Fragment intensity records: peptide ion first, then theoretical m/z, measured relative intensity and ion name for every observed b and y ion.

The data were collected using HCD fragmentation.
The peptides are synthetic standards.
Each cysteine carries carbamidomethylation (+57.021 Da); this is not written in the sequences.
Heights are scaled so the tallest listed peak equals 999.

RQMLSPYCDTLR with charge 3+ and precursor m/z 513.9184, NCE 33
    [175.119,237] y1+
    [285.167,105] b2+
    [288.203,54] y2+
    [308.665,115] b5++
    [332.658,49] y5++
    [357.192,18] b6++
    [389.251,210] y3+
    [416.207,270] b3+
    [462.716,276] y7++
    [504.278,311] y4+
    [529.292,269] b4+
    [616.324,782] b5+
    [664.308,999] y5+
    [827.372,397] y6+
    [876.440,101] b7+
    [924.424,338] y7+
    [1011.456,55] y8+

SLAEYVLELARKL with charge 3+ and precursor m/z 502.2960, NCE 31
    [132.102,20] y1+
    [201.123,848] b2+
    [244.171,5] y4++
    [260.197,88] y2+
    [272.160,108] b3+
    [300.713,35] y5++
    [365.235,32] y6++
    [401.203,27] b4+
    [416.298,92] y3+
    [421.777,156] y7++
    [471.311,147] y8++
    [487.335,202] y4+
    [552.842,342] y9++
    [564.266,14] b5+
    [600.419,227] y5+
    [617.364,215] y10++
    [652.882,999] y11++
    [663.335,9] b6+
    [709.424,33] y12++
    [729.462,323] y6+
    [776.419,4] b7+
    [842.546,430] y7+
    [941.614,137] y8+
    [1104.678,75] y9+
    [1233.720,3] y10+

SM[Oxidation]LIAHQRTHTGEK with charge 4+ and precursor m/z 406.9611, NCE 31
    [147.113,290] y1+
    [217.616,37] y4++
    [235.075,172] b2+
    [276.155,41] y2+
    [333.177,108] y3+
    [365.188,108] y9+++
    [388.867,184] y10+++
    [414.720,42] y7++
    [426.562,186] y11+++
    [434.225,197] y4+
    [464.257,236] y12+++
    [478.749,207] y8++
    [513.268,65] y13+++
    [547.279,390] y9++
    [571.283,40] y5+
    [582.797,999] y10++
    [639.339,278] y11++
    [672.331,33] y6+
    [956.491,43] y8+

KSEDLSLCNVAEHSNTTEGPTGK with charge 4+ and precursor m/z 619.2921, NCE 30
    [147.113,47] y1+
    [204.134,150] y2+
    [305.182,29] y3+
    [345.177,34] b3+
    [402.235,105] y4+
    [459.256,442] y5+
    [460.204,160] b4+
    [524.242,27] b9++
    [524.244,27] b14+++
    [562.258,41] b15+++
    [564.768,334] y11++
    [567.921,86] y16+++
    [573.288,223] b5+
    [573.777,81] b10++
    [588.299,252] y6+
    [629.289,47] y12++
    [660.320,676] b6+
    [664.807,999] y13++
    [689.346,159] y7+
    [714.342,360] y14++
    [771.363,818] y15++
    [773.404,532] b7+
    [790.394,94] y8+
    [842.883,481] b15++
    [851.378,561] y16++
    [893.407,31] b16++
    [904.437,80] y9+
    [907.921,94] y17++
    [933.435,118] b8+
    [991.469,283] y10+
    [1047.478,178] b9+
    [1128.528,127] y11+
    [1257.571,29] y12+
    [1328.608,47] y13+

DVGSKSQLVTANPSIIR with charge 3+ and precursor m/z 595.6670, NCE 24
    [175.119,37] y1+
    [215.103,253] b2+
    [288.203,31] y2+
    [293.190,316] y5++
    [350.211,98] y6++
    [351.674,36] b7++
    [359.156,30] b4+
    [385.730,31] y7++
    [408.217,192] b8++
    [436.253,104] y8++
    [457.751,174] b9++
    [485.788,26] y9++
    [487.251,49] b5+
    [488.319,53] y4+
    [508.275,320] b10++
    [543.793,93] b11++
    [585.372,999] y5+
    [600.815,77] b12++
    [699.415,672] y6+
    [702.342,201] b7+
    [757.438,30] y14++
    [770.452,318] y7+
    [785.949,619] y15++
    [815.426,640] b8+
    [871.500,834] y8+
    [914.494,326] b9+
    [970.568,89] y9+
    [1015.542,54] b10+
    [1086.579,56] b11+
    [1200.622,59] b12+

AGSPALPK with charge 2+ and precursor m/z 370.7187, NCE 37
    [129.066,203] b2+
    [147.113,175] y1+
    [216.098,41] b3+
    [244.166,999] y2+
    [263.173,206] y5++
    [306.689,2] y6++
    [313.151,93] b4+
    [357.250,127] y3+
    [428.287,111] y4+
    [525.340,100] y5+
    [612.372,11] y6+
    [669.393,20] y7+

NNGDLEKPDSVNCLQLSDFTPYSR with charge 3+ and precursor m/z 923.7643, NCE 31
    [175.119,135] y1+
    [229.093,242] b2+
    [262.151,116] y2+
    [286.115,53] b3+
    [401.142,170] b4+
    [425.214,52] y3+
    [514.226,95] b5+
    [522.267,999] y4+
    [623.315,565] y5+
    [642.297,96] b12++
    [643.268,126] b6+
    [722.312,159] b13++
    [770.383,383] y6+
    [868.416,61] b8+
    [885.410,226] y7+
    [972.442,445] y8+
    [999.965,32] y17++
    [1070.475,67] b10+
    [1073.989,36] b19++
    [1085.526,302] y9+
    [1124.513,42] b20++
    [1169.543,149] b11+
    [1213.585,579] y10+
    [1283.586,115] b12+
    [1326.669,152] y11+
    [1443.617,52] b13+
    [1600.742,49] y13+
    [1998.923,34] y17+

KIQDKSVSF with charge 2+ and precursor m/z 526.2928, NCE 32
    [166.086,538] y1+
    [242.186,128] b2+
    [253.118,999] y2+
    [350.703,43] b6++
    [370.245,113] b3+
    [400.237,107] b7++
    [443.753,110] b8++
    [462.245,70] y8++
    [485.272,248] b4+
    [567.314,121] y5+
    [613.367,188] b5+
    [682.341,196] y6+
    [700.399,132] b6+
    [799.467,340] b7+
    [810.399,471] y7+
    [886.499,95] b8+
    [923.483,301] y8+

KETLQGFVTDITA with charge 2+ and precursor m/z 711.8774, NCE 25
    [191.103,999] y2+
    [258.145,32] b2+
    [304.187,56] y3+
    [359.193,31] b3+
    [402.716,29] b7++
    [419.214,20] y4+
    [452.250,78] b8++
    [472.277,93] b4+
    [502.774,40] b9++
    [520.261,89] y5+
    [560.288,482] b10++
    [600.335,160] b5+
    [616.830,181] b11++
    [619.330,60] y6+
    [657.357,36] b6+
    [667.354,617] b12++
    [766.398,7] y7+
    [804.425,191] b7+
    [823.420,19] y8+
    [903.493,204] b8+
    [951.478,18] y9+
    [1004.541,81] b9+
    [1064.562,5] y10+
    [1119.568,407] b10+
    [1232.652,355] b11+

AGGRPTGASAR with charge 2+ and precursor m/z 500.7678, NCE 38
    [129.066,138] b2+
    [175.119,480] y1+
    [186.087,65] b3+
    [330.177,179] y7++
    [342.188,316] b4+
    [461.247,154] y5+
    [465.249,50] y10++
    [562.294,134] y6+
    [597.310,75] b7+
    [659.347,999] y7+
    [668.347,126] b8+
    [755.379,122] b9+
    [826.417,97] b10+

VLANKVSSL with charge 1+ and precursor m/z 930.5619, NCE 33
    [213.160,459] b2+
    [219.134,16] y2+
    [284.197,248] b3+
    [398.240,249] b4+
    [526.335,397] b5+
    [533.329,216] y5+
    [625.403,999] b6+
    [647.372,119] y6+
    [712.435,179] b7+
    [718.409,89] y7+
    [799.467,58] b8+
    [831.493,22] y8+